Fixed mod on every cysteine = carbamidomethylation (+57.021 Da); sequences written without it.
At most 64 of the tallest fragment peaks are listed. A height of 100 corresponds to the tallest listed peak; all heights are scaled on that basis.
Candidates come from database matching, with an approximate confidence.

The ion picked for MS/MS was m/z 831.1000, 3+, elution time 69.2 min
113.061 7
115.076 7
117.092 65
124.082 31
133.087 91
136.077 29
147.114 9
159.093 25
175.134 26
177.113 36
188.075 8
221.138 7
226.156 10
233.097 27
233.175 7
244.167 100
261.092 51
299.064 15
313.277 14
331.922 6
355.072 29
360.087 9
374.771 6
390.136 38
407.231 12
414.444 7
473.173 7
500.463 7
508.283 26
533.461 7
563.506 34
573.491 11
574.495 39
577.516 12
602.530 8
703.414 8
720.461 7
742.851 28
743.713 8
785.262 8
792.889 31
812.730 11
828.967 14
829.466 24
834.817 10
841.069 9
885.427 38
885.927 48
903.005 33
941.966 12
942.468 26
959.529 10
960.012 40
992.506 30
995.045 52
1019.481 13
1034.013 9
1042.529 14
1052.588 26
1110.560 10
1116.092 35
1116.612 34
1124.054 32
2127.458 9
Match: MEEIANFPVRPSDVWIVTYPK - 0.90
Modifications: none
Theoretical neutral mass: 2490.2617 Da
Error: +6.6 ppm
Intensity explained: 35%
Source protein: Sulfotransferase 4A1 (SULT4A1, Q9BR01)
Position in protein: 35-55
Order not fixed by the main ion series: M1-E2, N6-F7, P8-V17
Annotated peaks: 147.114 y1; 244.167 y2; 407.231 y3; 508.283 y4; 828.967 y14^2; 959.529 y16^2; 995.045 y17^2; 1116.092 y19^2; 261.092 b2; 390.136 b3; 992.506 b17^2; 226.156 y2-H2O; 703.414 y6-NH3; 1034.013 b18-H2O^2; 233.097 a2; 136.077 immonium Y; 159.093 immonium W; 829.466 y14^2 iso1

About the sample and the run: Origin (species): Homo sapiens. The peptides come from proteins digested with trypsin. Fragmentation technique: HCD.